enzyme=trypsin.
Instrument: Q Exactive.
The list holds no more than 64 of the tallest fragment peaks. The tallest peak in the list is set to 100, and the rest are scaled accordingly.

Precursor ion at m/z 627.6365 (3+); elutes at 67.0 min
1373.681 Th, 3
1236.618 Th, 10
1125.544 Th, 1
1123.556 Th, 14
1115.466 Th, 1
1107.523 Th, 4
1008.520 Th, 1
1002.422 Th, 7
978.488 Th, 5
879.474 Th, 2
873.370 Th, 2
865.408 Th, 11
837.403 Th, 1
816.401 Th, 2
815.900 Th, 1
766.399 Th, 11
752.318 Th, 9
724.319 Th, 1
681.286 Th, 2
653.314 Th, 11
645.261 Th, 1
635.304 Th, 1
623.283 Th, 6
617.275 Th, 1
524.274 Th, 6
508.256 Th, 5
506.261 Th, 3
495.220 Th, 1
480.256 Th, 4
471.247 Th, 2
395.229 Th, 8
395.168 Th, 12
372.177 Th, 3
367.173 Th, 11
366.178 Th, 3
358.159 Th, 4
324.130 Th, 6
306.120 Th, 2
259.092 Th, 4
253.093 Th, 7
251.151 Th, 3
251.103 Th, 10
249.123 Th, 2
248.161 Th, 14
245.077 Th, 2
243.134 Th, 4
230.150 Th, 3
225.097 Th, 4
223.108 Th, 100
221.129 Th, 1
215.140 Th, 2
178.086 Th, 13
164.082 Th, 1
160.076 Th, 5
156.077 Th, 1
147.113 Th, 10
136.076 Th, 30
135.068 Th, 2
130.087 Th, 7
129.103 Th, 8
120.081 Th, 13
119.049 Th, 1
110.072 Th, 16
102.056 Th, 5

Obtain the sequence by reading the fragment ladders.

The precursor m/z of 627.6365 at charge 3+ translates to a neutral mass of 1879.888 Da.

y fragments, read from the C-terminus, starting with one water and one proton (19.018):
y1 147.113: +128.095 = K
y2 248.161: +101.048 = T
y3 395.229: +147.068 = F
y4 524.274: +129.045 = E
y5 653.314: +129.040 = E
y6 766.399: +113.085 = L/I
y7 879.474: +113.075 = L/I
y8 1008.520: +129.046 = E
y9 1123.556: +115.036 = D
y11 1373.681: +250.125 = a gap consistent with H + L/I
From the end of the y ladder to the whole peptide (MH+): 507.21 = a gap that this step does not resolve

The b series is read from the N-terminus and starts from a proton (1.007):
b2 251.103: +250.096 = a gap consistent with S + Y
b 645.261: +394.158 = a gap that this step does not resolve
b 873.370: +228.109 = a gap consistent with D + L/I, or E + V, or M + P
b 1002.422: +129.052 = E

b 251.103 plus y 1373.681 differs from the neutral mass plus two protons by 257.12 = a gap consistent with A + W, or E + K, or E + Q
b 645.261 plus y 1373.681 differs from the neutral mass plus two protons by 137.04 = H
b 645.261 plus y 1123.556 differs from the neutral mass plus two protons by 113.09 = L/I

Combined: [250.096][257.12]HLDELLEEFTK. These steps give only the mass of each gap. Leu and Ile weigh the same, so both are written L.

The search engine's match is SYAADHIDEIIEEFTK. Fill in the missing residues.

250.096 Da is SY, whose residues add up to 250.095.
257.12 Da is AAD, whose residues add up to 257.101.
Peptide mass: 1879.884 Da (calculated).

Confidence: near certain
Fragment ions:
102.056 imm. E
110.072 imm. H
120.081 imm. F
129.103 y1-H2O
130.087 y1-NH3
136.076 imm. Y
147.113 y1
215.140 internal EI-CO
221.129 internal FT-CO
223.108 a2
225.097 internal DH-CO
230.150 y2-H2O
243.134 internal EI
245.077 internal DE
248.161 y2
249.123 internal FT
251.103 b2
251.151 internal HI
253.093 internal DH
259.092 internal EE
324.130 internal ADH
358.159 internal IDE
366.178 internal DHI
372.177 internal IEE
395.168 internal AADH
395.229 y3
471.247 internal IDEI
495.220 internal HIDE
506.261 y4-H2O
524.274 y4
635.304 y5-H2O
645.261 b6
653.314 y5
766.399 y6
815.900 y14^2
873.370 b8
879.474 y7
1002.422 b9
1008.520 y8
1123.556 y9
1236.618 y10
1373.681 y11